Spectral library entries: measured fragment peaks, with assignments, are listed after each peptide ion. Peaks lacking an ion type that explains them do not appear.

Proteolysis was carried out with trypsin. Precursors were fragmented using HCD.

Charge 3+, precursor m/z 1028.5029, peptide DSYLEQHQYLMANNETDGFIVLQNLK
228.13(2274) = internal NL
244.09(3604) = internal NE
277.15(2565) = internal YL
348.12(3477) = b3-H2O
366.13(2428) = b3
374.24(2887) = y3
502.30(4722) = y4
615.38(10000) = y5
714.45(8417) = y6
827.54(6579) = y7
1001.45(4479) = b8
1031.64(3440) = y9
1136.51(2475) = a9
1146.65(4586) = y10
1164.50(6347) = b9
1247.69(7616) = y11
1277.57(6671) = b10
1376.74(2551) = y12
1408.63(6292) = b11
1479.67(3657) = b12
Reliability: near certain, 99%

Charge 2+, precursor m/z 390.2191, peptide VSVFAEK
84.08(2423) = imm(K-NH3)
102.06(1895) = imm(E)
120.08(5898) = imm(F)
129.10(5889) = y1-H2O
130.09(1813) = y1-NH3
147.11(3835) = y1
159.11(4995) = a2
187.11(3457) = b2
258.15(1942) = y2-H2O
276.16(2379) = y2
318.18(1740) = internal VFA
334.18(2006) = internal SVF
347.19(2783) = y3
494.26(5723) = y4
593.33(6147) = y5
680.36(10000) = y6
Reliability: near certain, 99%

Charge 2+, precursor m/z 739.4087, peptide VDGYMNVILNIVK
187.11(3518) = a2
193.10(3154) = internal GY-CO
215.10(6050) = b2
221.09(2135) = internal GY
246.09(2881) = internal MN
246.18(2172) = y2
272.12(6060) = b3
327.20(1971) = internal NVI
336.12(2920) = internal DGY
341.22(2344) = internal ILN
473.31(4658) = y4
586.39(6514) = y5
699.47(10000) = y6
798.55(3335) = y7
912.59(8418) = y8
1043.64(8101) = y9
1263.72(2120) = y11
Reliability: near certain, 99%

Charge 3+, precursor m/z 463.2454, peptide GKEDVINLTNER
169.10(1046) = b2-NH3
175.12(4248) = y1
186.12(2561) = b2
200.14(1692) = internal IN-CO
216.10(1167) = internal TN
228.14(1109) = internal IN
297.16(863) = b3-H2O
315.17(1030) = b3
344.14(1088) = internal EDV
364.69(1062) = y6-H2O++
401.18(1348) = y3-NH3
418.21(7549) = y3
430.20(2174) = b4
442.23(2271) = internal DVIN
519.25(10000) = y4
529.26(7124) = b5
632.34(4326) = y5
728.37(1687) = y6-H2O
729.36(3655) = y6-NH3
746.38(7515) = y6
756.39(1724) = b7
Reliability: near certain, 99%

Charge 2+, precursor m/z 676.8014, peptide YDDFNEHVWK
147.11(10000) = y1
159.09(3816) = imm(W)
251.10(7767) = a2
279.10(5023) = b2
333.19(9259) = y2
381.15(2769) = internal NEH
394.12(7032) = b3
432.26(2599) = y3
480.23(2573) = y7++
569.32(3505) = y4
595.28(2438) = y9++
698.37(2357) = y5
812.41(4729) = y6
893.35(2607) = a7
921.33(2304) = b7
959.48(3609) = y7
1020.42(2094) = b8
1074.50(4678) = y8
1189.53(5466) = y9
Reliability: near certain, 99%